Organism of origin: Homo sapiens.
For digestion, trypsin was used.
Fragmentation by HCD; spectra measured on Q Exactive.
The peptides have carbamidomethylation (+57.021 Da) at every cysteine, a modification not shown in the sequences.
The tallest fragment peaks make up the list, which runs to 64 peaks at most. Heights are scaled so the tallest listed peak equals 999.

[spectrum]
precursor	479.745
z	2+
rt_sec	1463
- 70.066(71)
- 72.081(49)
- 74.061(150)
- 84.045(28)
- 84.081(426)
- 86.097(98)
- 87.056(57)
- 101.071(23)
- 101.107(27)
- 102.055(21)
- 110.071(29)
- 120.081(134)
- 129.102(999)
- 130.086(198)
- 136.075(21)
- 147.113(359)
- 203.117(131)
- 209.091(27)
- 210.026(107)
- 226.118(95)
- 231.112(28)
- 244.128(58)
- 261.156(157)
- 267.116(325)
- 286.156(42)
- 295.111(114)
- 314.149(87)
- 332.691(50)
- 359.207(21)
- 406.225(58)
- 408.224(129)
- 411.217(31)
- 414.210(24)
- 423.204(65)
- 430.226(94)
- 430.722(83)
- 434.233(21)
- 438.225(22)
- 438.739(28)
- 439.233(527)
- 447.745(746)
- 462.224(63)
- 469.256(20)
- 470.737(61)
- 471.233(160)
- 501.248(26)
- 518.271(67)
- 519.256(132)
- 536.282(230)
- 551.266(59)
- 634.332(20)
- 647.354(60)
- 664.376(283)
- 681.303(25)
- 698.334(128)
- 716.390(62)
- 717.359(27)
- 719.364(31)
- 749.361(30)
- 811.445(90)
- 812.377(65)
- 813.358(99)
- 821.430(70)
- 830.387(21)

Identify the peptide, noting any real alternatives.
M(+15.99)FKQFNK (confidence 0.99)

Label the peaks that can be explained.
- Q-17 immonium, 84.045
- K-17 immonium, 84.081
- N immonium, 87.056
- Q immonium, 101.071
- K immonium, 101.107
- F immonium, 120.081
- y1-18, 129.102
- y1-17, 130.086
- y1, 147.113
- b2-64, 231.112
- y2-17, 244.128
- y2, 261.156
- a2, 267.116
- b2, 295.111
- y5^2, 332.691
- b3-64, 359.207
- y6^2, 406.225
- y3, 408.224
- b3, 423.204
- p-64^2, 447.745
- p-18^2, 470.737
- p-17^2, 471.233
- y4-18, 518.271
- y4-17, 519.256
- y4, 536.282
- b4, 551.266
- b5-64, 634.332
- y5-17, 647.354
- y5, 664.376
- b5-17, 681.303
- b5, 698.334
- y6, 811.445
- b6, 812.377

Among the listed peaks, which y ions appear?
y1, y2, y3, y4, y5 and y6.

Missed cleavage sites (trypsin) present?
Missed cleavage count: 1; located after K3.

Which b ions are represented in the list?
b2, b3, b4, b5 and b6.